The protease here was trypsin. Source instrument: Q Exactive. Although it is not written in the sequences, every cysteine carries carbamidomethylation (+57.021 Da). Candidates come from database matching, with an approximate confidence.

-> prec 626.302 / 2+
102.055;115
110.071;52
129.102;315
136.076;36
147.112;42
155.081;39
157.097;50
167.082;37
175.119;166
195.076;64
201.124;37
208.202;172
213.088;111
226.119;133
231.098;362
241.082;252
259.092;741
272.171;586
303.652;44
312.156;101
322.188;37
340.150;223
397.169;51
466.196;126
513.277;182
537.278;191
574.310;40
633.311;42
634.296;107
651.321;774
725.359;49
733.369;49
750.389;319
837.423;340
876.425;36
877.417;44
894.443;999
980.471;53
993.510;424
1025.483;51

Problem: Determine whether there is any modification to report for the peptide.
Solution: Negative.

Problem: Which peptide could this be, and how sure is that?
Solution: {"EEVGSVNTNFR": "almost certain, 99%"}

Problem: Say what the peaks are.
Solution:
102.055  a1
129.102  internal-VG-CO
157.097  internal-VG
175.119  y1
231.098  a2
241.082  b2-H2O
259.092  b2
322.188  y2
340.150  b3-H2O
397.169  b4-H2O
537.278  y4
633.311  y5-H2O
634.296  y5-NH3
651.321  y5
733.369  y6-NH3
750.389  y6
837.423  y7
876.425  y8-H2O
877.417  y8-NH3
894.443  y8
993.510  y9

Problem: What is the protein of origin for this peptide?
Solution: CREA signal peptide protein (WK53_06605, A0AAW3NC31, Burkholderia ubonensis), residues 28 to 38; the same sequence is also encoded elsewhere (other genes: 8).